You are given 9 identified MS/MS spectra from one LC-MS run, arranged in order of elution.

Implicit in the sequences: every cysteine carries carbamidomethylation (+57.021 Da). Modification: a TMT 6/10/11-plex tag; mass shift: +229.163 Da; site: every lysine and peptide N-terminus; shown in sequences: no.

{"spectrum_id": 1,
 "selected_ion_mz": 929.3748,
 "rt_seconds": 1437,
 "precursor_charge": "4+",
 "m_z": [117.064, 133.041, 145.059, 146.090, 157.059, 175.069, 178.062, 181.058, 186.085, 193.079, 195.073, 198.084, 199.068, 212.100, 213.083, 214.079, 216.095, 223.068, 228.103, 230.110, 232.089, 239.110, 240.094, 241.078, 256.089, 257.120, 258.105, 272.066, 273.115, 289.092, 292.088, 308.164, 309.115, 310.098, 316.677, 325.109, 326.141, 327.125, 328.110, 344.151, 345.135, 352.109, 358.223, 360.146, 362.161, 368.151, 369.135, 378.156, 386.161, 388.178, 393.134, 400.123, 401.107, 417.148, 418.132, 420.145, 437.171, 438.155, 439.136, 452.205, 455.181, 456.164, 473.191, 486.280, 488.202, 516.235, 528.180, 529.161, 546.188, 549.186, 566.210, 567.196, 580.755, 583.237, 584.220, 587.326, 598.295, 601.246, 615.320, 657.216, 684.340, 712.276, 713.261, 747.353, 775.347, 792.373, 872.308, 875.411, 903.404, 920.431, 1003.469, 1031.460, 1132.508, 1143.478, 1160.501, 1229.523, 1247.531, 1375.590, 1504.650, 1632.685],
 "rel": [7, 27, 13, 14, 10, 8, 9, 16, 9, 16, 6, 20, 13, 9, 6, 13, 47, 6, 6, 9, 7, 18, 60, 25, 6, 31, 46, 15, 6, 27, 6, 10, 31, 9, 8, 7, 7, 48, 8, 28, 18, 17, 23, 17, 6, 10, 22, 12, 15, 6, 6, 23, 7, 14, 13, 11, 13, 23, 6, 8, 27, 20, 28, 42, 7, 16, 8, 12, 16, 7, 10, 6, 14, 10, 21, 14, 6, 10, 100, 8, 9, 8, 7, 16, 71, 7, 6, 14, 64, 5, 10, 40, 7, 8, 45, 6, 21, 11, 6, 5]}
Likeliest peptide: QQECQQESQQECQQESQQESQQESQQGSS, 90%
Intensity explained: 49%; Backbone bonds with an ion: 12 of 28; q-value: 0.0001
Fragment assignments: 133.04 immonium C(cam), 175.07 y2-H2O, 193.08 y2, 232.09 y3-H2O, 273.12 internal QGS, 326.14 internal SQQ-H2O, 327.13 internal QES-H2O, 344.15 internal SQQ, 345.14 internal QES, 358.22 b1, 360.15 y4-H2O, 368.15 internal QQE-H2O, 378.16 y4, 386.16 internal QQE, 400.12 internal QEC-H2O, 417.15 internal CQQ, 418.13 internal QEC, 473.19 internal QQES, 486.28 b2, 488.20 y5-H2O, 546.19 internal QECQ, 587.33 a3, 598.30 b3-NH3, 615.32 b3, 747.35 a4, 775.35 b4, 875.41 a5, 903.40 b5, 1003.47 a6, 1031.46 b6, 1132.51 a7, 1143.48 b7-NH3, 1160.50 b7, 1229.52 b8-H2O, 1247.53 b8, 1375.59 b9, 1632.69 b11

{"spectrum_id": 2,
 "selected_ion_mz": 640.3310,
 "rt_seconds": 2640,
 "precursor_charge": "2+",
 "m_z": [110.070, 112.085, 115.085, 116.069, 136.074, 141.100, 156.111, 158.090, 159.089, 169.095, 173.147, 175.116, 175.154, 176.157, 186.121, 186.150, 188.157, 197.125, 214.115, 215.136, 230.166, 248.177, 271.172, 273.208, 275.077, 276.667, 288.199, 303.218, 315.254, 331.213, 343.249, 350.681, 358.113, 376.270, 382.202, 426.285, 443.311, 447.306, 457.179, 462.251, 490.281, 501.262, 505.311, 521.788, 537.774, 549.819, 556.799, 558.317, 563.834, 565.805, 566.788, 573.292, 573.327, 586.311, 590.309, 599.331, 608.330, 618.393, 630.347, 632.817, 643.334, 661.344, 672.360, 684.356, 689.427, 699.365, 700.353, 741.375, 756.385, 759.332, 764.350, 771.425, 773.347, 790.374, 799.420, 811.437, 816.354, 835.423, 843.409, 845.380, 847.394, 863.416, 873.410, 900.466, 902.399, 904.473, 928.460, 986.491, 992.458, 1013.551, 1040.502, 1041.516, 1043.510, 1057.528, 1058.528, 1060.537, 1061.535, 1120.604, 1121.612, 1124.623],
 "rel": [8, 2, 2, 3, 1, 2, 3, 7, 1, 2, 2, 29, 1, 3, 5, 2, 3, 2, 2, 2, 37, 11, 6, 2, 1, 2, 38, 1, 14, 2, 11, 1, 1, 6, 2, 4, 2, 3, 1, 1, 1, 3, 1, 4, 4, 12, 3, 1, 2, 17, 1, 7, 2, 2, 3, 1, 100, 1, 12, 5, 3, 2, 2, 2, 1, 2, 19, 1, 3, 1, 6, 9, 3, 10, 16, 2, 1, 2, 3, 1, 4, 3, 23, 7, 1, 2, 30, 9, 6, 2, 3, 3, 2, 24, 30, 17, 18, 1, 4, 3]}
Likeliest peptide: LM[Oxidation]CGGVEIR, 99%
Intensity explained: 56%; Backbone bonds with an ion: 8 of 8; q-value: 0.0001
Fragment assignments: 112.09 immonium R-NH3, 158.09 y1-NH3, 175.12 y1, 214.12 internal GGV, 230.17 whole tag, 271.17 y2-NH3, 275.08 internal CGG, 288.20 y2, 315.25 a1, 343.25 b1, 426.29 b2-CH4SO, 490.28 b2, 573.33 y5, 586.31 b3-CH4SO, 608.33 precursor-CH4SO²⁺, 630.35 y6, 643.33 b4-CH4SO, 700.35 b5-CH4SO, 764.35 b5, 773.35 y7-NH3, 790.37 y7, 799.42 b6-CH4SO, 835.42 a6, 863.42 b6, 873.41 y8-CH4SO, 928.46 b7-CH4SO, 992.46 b7

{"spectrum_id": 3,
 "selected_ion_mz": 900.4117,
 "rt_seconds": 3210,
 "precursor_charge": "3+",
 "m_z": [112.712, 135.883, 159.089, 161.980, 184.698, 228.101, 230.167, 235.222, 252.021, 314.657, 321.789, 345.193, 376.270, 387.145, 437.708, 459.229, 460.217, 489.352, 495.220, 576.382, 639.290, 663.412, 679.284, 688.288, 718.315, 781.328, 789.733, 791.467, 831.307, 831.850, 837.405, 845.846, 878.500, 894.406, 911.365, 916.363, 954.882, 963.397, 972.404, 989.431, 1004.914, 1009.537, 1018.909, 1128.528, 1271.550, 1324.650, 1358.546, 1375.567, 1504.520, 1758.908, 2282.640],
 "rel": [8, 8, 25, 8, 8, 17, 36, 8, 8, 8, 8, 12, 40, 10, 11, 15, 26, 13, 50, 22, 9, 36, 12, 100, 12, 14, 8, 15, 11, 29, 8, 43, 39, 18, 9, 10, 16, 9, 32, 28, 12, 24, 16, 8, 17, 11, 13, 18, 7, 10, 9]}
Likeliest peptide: DDNGSRDPSSDWEMSQSSIK, 99%
Intensity explained: 74%; Backbone bonds with an ion: 14 of 19; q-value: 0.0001
Fragment assignments: 159.09 immonium W, 230.17 whole tag, 345.19 b1, 376.27 y1, 387.15 internal DPSS, 437.71 b6²⁺, 460.22 b2, 489.35 y2, 495.22 b7²⁺, 576.38 y3, 663.41 y4, 679.28 b11-H2O²⁺, 688.29 b11²⁺, 718.32 b5, 781.33 b12²⁺, 791.47 y5, 845.85 b13²⁺, 878.50 y6, 894.41 precursor-H2O³⁺, 911.37 b14²⁺, 954.88 b15²⁺, 972.40 b7-NH3, 989.43 b7, 1009.54 y7, 1018.91 b16²⁺, 1324.65 y9, 1358.55 b11-NH3, 1375.57 b11

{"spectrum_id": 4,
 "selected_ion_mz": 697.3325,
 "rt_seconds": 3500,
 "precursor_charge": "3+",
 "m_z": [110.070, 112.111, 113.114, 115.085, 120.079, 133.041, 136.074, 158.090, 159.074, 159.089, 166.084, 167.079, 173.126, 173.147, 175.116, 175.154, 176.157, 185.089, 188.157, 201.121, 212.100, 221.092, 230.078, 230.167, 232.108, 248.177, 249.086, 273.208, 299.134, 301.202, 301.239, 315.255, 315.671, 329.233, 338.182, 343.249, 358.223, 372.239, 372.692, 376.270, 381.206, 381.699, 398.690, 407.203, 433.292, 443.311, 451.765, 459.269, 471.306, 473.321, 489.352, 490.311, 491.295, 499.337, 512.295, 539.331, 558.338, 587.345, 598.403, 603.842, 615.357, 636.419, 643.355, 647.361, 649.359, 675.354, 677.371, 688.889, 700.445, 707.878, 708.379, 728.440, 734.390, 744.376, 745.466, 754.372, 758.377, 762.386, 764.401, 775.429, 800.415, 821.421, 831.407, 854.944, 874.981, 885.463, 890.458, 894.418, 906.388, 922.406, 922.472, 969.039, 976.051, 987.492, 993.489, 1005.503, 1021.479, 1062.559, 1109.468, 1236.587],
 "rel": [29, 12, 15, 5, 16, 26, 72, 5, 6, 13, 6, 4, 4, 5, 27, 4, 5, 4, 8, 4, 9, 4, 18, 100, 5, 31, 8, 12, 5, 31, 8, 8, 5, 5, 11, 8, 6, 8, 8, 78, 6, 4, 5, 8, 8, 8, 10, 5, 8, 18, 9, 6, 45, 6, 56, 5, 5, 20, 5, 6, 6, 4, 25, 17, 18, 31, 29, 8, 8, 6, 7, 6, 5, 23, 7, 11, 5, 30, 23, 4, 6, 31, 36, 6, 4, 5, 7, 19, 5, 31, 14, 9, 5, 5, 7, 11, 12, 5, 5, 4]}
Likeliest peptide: APNYSCVM[Oxidation]TGSWDK, 99%
Intensity explained: 52%; Backbone bonds with an ion: 12 of 13; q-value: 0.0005
Fragment assignments: 133.04 immonium C(cam), 136.07 immonium Y, 159.09 immonium W, 230.17 whole tag, 273.21 a1, 301.20 b1, 376.27 y1, 491.30 y2, 512.30 b3, 647.36 a4, 675.35 b4, 677.37 y3, 734.39 a5, 744.38 b5-H2O, 762.39 b5, 764.40 y4, 821.42 y5, 894.42 a6, 922.41 b6, 922.47 y6, 993.49 a7, 1005.50 y7-CH4SO, 1021.48 b7

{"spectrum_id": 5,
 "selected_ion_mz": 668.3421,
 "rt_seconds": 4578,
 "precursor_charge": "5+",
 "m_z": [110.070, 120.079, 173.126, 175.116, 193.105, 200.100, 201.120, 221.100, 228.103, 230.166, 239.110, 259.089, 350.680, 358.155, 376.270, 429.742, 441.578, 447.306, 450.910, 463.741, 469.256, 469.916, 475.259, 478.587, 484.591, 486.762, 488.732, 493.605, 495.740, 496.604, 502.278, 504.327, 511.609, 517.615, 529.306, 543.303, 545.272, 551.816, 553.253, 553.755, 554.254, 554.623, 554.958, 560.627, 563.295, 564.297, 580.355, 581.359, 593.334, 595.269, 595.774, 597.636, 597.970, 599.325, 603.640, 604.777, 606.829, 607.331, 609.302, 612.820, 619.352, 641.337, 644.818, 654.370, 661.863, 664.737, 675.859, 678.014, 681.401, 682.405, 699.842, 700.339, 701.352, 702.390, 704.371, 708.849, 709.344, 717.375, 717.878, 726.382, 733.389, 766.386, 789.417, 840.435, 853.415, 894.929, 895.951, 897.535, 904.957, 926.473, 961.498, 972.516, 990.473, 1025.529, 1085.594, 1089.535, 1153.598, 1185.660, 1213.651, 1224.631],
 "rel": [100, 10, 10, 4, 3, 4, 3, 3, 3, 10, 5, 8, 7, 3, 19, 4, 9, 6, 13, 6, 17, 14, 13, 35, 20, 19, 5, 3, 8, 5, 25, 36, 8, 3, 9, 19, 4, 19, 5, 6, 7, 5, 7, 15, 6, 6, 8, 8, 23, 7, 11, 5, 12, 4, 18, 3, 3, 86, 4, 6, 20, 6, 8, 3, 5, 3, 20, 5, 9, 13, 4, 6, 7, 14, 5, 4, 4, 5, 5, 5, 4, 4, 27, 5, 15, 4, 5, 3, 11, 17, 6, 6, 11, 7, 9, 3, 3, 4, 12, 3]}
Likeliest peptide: TRELENLQHTVEELQAQVHSM[Oxidation]DGAK, 99%
Intensity explained: 65%; Backbone bonds with an ion: 20 of 24; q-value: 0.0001
Fragment assignments: 110.07 immonium H, 173.13 internal TV-CO, 200.10 internal QA, 201.12 internal TV, 221.10 internal HT-H2O, 230.17 whole tag, 239.11 internal HT, 259.09 internal EE, 358.16 internal VEE, 376.27 y1, 429.74 b5²⁺, 447.31 y2, 450.91 b9³⁺, 463.74 y7-CH4SO²⁺, 484.59 b10³⁺, 486.76 b6²⁺, 495.74 y7²⁺, 504.33 y3, 517.62 b11³⁺, 543.30 b7²⁺, 545.27 y8²⁺, 560.63 b12³⁺, 599.33 b3-NH3, 603.64 b13³⁺, 607.33 b8²⁺, 609.30 y9²⁺, 612.82 y10-CH4SO²⁺, 619.35 y4, 641.34 b14³⁺, 644.82 y10²⁺, 664.74 precursor-H2O⁵⁺, 675.86 b9²⁺, 699.84 y11-H2O²⁺, 700.34 y11-NH3²⁺, 702.39 y5-CH4SO, 708.85 y11²⁺, 709.34 y11²⁺ isotope, 717.38 b10-H2O²⁺, 717.88 b10-H2O²⁺ isotope, 726.38 b10²⁺, 766.39 y5, 789.42 y6-CH4SO, 840.44 b12²⁺, 853.42 y6, 895.95 b13-H2O²⁺, 904.96 b13²⁺, 926.47 y7-CH4SO, 961.50 b14²⁺, 972.52 b6, 990.47 y7, 1025.53 b15²⁺, 1085.59 b7, 1089.54 y8, 1153.60 y9-CH4SO, 1185.66 a8, 1213.65 b8, 1224.63 y10-CH4SO

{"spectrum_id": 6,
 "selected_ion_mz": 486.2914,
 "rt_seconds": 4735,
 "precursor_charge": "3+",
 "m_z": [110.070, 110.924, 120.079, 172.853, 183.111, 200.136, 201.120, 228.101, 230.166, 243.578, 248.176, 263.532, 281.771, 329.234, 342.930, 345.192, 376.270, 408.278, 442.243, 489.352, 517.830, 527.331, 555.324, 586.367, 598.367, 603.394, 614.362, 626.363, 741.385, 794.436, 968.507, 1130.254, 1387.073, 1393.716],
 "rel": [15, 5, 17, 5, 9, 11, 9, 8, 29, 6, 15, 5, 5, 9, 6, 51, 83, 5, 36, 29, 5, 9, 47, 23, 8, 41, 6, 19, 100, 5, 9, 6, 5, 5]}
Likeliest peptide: DPLADLNIK, 99%
Intensity explained: 75%; Backbone bonds with an ion: 8 of 8; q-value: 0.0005
Fragment assignments: 230.17 whole tag, 345.19 b1, 376.27 y1, 442.24 b2, 489.35 y2, 527.33 a3, 555.32 b3, 586.37 y3-NH3, 598.37 a4, 603.39 y3, 626.36 b4, 741.39 b5, 968.51 b7

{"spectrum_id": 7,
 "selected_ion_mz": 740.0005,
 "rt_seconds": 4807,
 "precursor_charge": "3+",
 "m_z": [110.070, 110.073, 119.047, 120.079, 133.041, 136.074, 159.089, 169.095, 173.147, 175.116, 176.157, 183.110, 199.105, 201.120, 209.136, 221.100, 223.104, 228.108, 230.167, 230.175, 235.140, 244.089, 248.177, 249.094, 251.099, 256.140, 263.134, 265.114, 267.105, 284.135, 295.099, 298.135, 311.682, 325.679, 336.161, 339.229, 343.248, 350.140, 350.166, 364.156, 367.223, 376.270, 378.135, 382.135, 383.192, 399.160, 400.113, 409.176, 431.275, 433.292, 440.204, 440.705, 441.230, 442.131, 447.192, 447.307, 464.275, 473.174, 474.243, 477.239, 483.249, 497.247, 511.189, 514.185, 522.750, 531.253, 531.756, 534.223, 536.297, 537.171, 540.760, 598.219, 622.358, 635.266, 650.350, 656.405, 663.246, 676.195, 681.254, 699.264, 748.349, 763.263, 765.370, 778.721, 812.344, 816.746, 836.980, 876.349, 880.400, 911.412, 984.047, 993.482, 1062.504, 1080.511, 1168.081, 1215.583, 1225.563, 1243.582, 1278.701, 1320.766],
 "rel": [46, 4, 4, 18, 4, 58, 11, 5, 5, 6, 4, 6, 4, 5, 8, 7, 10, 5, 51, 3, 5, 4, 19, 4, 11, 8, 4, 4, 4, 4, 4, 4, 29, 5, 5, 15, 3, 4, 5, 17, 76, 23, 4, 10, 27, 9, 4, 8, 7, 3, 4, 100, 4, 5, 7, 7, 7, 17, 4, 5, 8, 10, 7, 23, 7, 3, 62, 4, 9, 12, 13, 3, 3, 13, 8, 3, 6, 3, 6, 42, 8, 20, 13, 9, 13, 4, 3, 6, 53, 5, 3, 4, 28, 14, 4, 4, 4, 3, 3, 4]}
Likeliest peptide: HPWDDISYVLPEHM[Oxidation]SM[Oxidation], 99%
Intensity explained: 73%; Backbone bonds with an ion: 12 of 15; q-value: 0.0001
Fragment assignments: 110.07 immonium H, 136.07 immonium Y, 159.09 immonium W, 183.11 internal IS-H2O, 201.12 internal IS, 223.10 internal SY-CO, 230.17 whole tag, 235.14 internal YV-CO, 249.09 internal EH-H2O, 251.10 internal SY, 256.14 internal PW-CO, 263.13 internal YV, 267.11 internal EH, 284.14 internal PW, 325.68 b3²⁺, 339.23 a1, 350.17 internal SYV, 364.16 internal PEH, 367.22 b1, 382.14 y6²⁺, 383.19 b4²⁺, 399.16 internal PWD, 400.11 y3, 440.71 b5²⁺, 464.28 b2, 473.17 y4-CH4SO, 477.24 internal LPEH, 497.25 b6²⁺, 511.19 internal PEHM[Oxidation], 514.19 internal PWDD, 531.76 b7-H2O²⁺, 537.17 y4, 540.76 b7²⁺, 598.22 internal PEHM[Oxidation]S, 622.36 a3, 650.35 b3, 699.26 y6-CH4SO, 763.26 y6, 765.37 b4, 812.34 y7-CH4SO, 876.35 y7, 880.40 b5, 911.41 y8-CH4SO, 993.48 b6, 1062.50 b7-H2O, 1080.51 b7, 1215.58 a8, 1225.56 b8-H2O, 1243.58 b8

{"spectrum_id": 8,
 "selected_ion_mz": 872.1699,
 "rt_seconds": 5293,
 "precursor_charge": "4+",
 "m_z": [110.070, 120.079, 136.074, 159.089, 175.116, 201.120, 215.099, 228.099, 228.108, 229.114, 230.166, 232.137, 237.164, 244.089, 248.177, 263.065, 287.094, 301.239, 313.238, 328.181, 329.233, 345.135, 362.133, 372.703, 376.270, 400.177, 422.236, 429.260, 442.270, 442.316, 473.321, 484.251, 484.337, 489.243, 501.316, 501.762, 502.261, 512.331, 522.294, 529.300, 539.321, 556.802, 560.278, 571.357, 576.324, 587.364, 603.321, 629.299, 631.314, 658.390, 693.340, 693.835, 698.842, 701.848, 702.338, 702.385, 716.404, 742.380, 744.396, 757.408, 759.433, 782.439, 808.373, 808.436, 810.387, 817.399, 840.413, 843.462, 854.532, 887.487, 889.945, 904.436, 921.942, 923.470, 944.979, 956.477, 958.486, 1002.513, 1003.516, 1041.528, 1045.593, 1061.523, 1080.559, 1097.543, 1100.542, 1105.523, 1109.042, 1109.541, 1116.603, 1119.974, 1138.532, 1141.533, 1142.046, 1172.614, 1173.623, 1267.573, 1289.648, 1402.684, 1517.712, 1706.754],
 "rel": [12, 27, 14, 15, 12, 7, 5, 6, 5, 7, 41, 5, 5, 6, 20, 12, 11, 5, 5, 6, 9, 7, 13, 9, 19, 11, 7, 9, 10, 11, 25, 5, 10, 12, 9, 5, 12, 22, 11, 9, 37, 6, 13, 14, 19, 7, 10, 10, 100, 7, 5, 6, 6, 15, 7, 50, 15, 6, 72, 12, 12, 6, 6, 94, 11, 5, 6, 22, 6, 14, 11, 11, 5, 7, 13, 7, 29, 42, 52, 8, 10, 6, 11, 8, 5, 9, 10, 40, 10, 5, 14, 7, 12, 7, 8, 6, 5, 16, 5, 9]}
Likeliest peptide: SGDAAIVDM[Oxidation]VPGKPM[Oxidation]CVESFSDYPPLGR, 99%
Intensity explained: 44%; Backbone bonds with an ion: 17 of 27; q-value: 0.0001
Fragment assignments: 120.08 immonium F, 136.07 immonium Y, 175.12 y1, 230.17 whole tag, 232.14 y2, 244.09 internal GDA, 328.18 internal IVD, 362.13 internal VDM[Oxidation], 442.27 y4, 489.24 b3, 512.33 internal PGK, 522.29 y5-NH3, 539.32 y5, 560.28 b4, 603.32 a5, 631.31 b5, 702.39 y6, 716.40 a6, 744.40 b6, 817.40 y7, 843.46 b7, 904.44 y8, 958.49 b8, 1041.53 b9-CH4SO, 1105.52 b9, 1109.54 y18-CH4SO²⁺, 1138.53 y10, 1141.53 y18²⁺, 1267.57 y11, 1706.75 y15-CH4SO

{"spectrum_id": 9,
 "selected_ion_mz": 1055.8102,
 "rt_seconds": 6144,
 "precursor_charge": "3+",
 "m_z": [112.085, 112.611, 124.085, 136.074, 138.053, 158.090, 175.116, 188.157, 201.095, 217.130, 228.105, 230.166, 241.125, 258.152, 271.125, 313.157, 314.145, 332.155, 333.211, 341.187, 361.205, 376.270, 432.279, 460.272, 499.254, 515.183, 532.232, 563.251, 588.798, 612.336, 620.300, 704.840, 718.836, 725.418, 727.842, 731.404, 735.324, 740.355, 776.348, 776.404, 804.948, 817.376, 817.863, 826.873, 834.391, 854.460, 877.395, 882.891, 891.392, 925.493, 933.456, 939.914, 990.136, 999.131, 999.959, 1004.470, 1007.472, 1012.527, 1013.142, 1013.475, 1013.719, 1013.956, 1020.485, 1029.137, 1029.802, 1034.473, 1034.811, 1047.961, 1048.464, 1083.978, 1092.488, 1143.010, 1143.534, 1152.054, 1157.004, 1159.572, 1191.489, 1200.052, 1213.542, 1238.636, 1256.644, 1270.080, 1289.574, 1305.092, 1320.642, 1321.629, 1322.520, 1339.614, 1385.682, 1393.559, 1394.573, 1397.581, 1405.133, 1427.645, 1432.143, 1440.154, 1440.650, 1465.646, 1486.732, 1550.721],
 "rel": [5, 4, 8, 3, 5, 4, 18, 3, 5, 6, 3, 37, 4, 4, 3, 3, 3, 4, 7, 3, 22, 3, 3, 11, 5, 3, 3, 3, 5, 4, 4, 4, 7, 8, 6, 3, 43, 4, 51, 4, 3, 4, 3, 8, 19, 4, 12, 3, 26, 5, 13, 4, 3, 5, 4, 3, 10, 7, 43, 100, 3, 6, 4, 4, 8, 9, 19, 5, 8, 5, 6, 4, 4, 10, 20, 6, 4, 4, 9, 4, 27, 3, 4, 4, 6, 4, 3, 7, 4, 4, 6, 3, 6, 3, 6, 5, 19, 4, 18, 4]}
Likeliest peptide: MVCDVVSRMEDTEPFSAELLSAM[Oxidation]M[Oxidation]R, 99%
Intensity explained: 47%; Backbone bonds with an ion: 18 of 24; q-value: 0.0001
Fragment assignments: 112.09 immonium R-NH3, 158.09 y1-NH3, 175.12 y1, 230.17 whole tag, 258.15 y2-CH4SO, 314.15 internal PFS-H2O, 332.16 internal PFS, 333.21 a1, 361.21 b1, 432.28 a2, 460.27 b2, 532.23 internal PFSAE, 563.25 y5-CH4SO, 588.80 b8²⁺, 620.30 b3, 718.84 b10²⁺, 735.32 b4, 776.35 b11²⁺, 817.86 b12-H2O²⁺, 826.87 b12²⁺, 834.39 b5, 891.39 b13²⁺, 933.46 b6, 939.91 b14²⁺, 1020.49 b7, 1034.47 precursor-CH4SO³⁺, 1034.81 precursor-CH4SO³⁺ isotope, 1047.96 b16-H2O²⁺, 1048.46 b16-H2O²⁺ isotope, 1083.98 b17-NH3²⁺, 1092.49 b17²⁺, 1157.00 b18²⁺, 1159.57 b8-NH3, 1213.54 b19²⁺, 1270.08 b20²⁺, 1305.09 b21-NH3²⁺, 1320.64 y12-CH4SO, 1550.72 y14-CH4SO

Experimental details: Species: Mus musculus. Recorded for this sample: run type: fraction series; material: striatum; mixed conditions: vehicle + L-dopa and sitagliptin + L-dopa; fraction: fraction 01. Digested with trypsin. Spectra were recorded on Orbitrap Exploris 240 using HCD fragmentation.